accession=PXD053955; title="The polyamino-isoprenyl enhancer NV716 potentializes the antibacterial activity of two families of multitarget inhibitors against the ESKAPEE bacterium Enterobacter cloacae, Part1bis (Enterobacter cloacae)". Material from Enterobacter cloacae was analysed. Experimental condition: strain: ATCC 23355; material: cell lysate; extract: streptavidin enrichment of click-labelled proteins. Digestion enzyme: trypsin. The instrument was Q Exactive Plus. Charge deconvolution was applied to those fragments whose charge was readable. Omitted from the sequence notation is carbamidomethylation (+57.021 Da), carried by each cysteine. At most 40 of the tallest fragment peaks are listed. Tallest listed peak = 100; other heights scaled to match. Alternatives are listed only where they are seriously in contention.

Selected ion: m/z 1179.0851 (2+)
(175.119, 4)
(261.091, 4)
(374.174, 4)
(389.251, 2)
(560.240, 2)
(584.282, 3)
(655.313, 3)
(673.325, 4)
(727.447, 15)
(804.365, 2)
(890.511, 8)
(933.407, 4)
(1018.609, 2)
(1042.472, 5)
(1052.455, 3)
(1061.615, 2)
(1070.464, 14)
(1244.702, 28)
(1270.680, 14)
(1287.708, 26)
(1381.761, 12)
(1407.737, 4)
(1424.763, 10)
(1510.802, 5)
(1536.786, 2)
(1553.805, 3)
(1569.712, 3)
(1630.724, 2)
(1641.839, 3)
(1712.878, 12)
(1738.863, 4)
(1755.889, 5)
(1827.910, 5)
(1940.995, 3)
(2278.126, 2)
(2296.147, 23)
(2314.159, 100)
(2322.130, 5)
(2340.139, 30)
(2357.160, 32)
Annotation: 175.119 -> y1 | 389.251 -> y3 | 727.447 -> y6 | 890.511 -> y7 | 1061.615 -> y8 | 1287.708 -> y10 | 1424.763 -> y11 | 1553.805 -> y12 | 1755.889 -> y14 | 261.091 -> b2 | 374.174 -> b3 | 673.325 -> b6 | 804.365 -> b7 | 933.407 -> b8 | 1070.464 -> b9 | 1630.724 -> b13 | 1270.680 -> y10-NH3 | 1407.737 -> y11-NH3 | 1536.786 -> y12-NH3 | 1738.863 -> y14-NH3 | 655.313 -> b6-H2O | 1052.455 -> b9-H2O | 1042.472 -> a9 | 2357.160 -> precursor
Top hit: EMLLDAMEHPEK[+43.0058]YPQLTIR (fairly confident)
Mods: carbamylation on K12
Molecular formula: C103H165N27O32S2
Monoisotopic mass: 2356.1555 Da
Error: +0.0 ppm
Share of listed intensity explained: 42%
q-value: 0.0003
Measured neutral mass: 2356.156 Da